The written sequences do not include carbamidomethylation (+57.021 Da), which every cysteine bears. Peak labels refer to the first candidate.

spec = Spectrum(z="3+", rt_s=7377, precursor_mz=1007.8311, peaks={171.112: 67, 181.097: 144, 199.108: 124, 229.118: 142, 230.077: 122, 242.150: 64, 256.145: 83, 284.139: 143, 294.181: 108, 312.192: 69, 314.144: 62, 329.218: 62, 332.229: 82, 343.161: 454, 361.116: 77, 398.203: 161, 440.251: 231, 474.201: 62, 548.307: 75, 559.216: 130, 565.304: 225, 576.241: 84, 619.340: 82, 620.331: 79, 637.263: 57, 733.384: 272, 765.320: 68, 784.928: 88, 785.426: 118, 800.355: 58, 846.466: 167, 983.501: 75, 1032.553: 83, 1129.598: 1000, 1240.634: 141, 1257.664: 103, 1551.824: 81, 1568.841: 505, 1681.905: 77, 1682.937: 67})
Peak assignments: 332.229 (y3); 548.307 (y5); 619.340 (y6); 733.384 (y7); 846.466 (y8); 1032.553 (y9); 1129.598 (y10); 565.304 (y10^2); 1257.664 (y11); 1568.841 (y14); 784.928 (y14^2); 229.118 (b2); 343.161 (b3); 474.201 (b4); 637.263 (b5); 765.320 (b6); 1240.634 (y11-17); 620.331 (y11-18^2); 1551.824 (y14-17); 171.112 (int. PT-28); 181.097 (int. PT-18); 199.108 (int. PT); 230.077 (int. DN); 242.150 (int. QL); 256.145 (int. PW-28); 284.139 (int. PW); 294.181 (int. LPT-18); 312.192 (int. LPT); 314.144 (int. NAQ); 361.116 (int. DNM); 440.251 (int. QLPT); 785.426 (y14^2+i)
Top candidate: LDNMYQFDNAQLPTLQPWINASEGKK
Probability: 99%
Formula: C135H205N35O42S; Calculated mass: 3020.4702 Da; Intensity explained: 88%; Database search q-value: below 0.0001; Species: Ruegeria pomeroyi; Measured neutral mass: 3020.471 Da; Stretches of unproven order: L1-D2, F7-L12, P13-L15, S22-E23, G24-K26

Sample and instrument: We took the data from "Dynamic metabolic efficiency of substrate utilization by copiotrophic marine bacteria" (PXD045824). The study's record names Alteromonas macleodii and Ruegeria pomeroyi DSS-3. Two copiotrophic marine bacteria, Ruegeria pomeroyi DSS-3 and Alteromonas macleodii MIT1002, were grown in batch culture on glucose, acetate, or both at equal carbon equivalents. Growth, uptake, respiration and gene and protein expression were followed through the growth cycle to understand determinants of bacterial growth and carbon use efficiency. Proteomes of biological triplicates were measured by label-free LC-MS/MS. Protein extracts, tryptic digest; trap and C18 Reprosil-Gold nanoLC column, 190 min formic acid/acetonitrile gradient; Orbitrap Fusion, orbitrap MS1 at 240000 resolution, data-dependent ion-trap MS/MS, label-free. Cleaved with trypsin. The experiment used Orbitrap Fusion as its mass spectrometer.